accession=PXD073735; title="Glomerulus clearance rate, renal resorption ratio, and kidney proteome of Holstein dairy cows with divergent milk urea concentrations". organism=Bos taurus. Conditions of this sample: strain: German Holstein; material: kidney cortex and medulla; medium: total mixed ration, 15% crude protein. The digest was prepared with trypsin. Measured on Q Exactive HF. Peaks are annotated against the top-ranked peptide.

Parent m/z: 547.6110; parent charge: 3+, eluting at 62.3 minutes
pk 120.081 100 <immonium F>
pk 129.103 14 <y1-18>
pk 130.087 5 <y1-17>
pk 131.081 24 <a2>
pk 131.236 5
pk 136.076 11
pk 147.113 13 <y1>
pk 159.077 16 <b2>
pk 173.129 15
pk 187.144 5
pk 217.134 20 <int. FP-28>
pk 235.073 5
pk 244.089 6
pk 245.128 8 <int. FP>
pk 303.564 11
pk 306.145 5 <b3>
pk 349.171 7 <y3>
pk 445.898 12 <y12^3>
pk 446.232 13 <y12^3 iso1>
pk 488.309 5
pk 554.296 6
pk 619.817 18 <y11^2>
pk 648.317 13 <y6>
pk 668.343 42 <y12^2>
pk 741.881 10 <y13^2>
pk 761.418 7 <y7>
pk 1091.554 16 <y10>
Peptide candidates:
1) SAFPFSDKLGELSDK [99%]
Modifications: none
Calculated monoisotopic mass: 1639.8094 Da
Precursor mass error: +1.1 ppm
Precursor neutral mass: 1639.811 Da
Order taken from the database: S1-A2, S6-K8, G10-L12, S13-D14